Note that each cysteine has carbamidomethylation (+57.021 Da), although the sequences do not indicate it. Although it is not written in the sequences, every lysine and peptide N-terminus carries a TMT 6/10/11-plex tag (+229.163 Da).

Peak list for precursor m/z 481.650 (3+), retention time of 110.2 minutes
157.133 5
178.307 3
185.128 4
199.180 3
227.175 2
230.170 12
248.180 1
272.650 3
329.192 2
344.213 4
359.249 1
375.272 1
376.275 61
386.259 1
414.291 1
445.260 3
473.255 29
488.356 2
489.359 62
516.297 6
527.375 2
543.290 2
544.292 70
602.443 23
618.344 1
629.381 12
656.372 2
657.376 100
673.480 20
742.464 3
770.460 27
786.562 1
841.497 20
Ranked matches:
  NEALIALLK (0.99)
Formula: C61[13C]8H121N13[15N]2O17; Calculated monoisotopic mass: 1441.9274 Da; Matched intensity: 95%; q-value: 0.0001; Protein: Plastin-1 (Pls1, Q3V0K9); Protein positions: 247-255; Species: Mus musculus; Precursor neutral mass: 1441.928 Da; Order not shown by the fragments: none
Matched peaks:
657.376: b4
544.292: b3
489.359: y2
376.275: y1
473.255: b2
770.460: b5
602.443: y3
841.497: b6
673.480: y4
230.170: tag ion
629.381: a4
516.297: a3
157.133: internal AL-CO
344.213: b1
185.128: internal AL
445.260: a2
199.180: internal LI-CO
742.464: a5
227.175: internal LI
786.562: y5
359.249: y1-NH3

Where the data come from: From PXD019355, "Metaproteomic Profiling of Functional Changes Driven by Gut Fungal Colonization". The sample was prepared from Mus musculus. Proteins were subjected to digestion with trypsin. MS2 spectra: HCD, acquired on Orbitrap Fusion Lumos.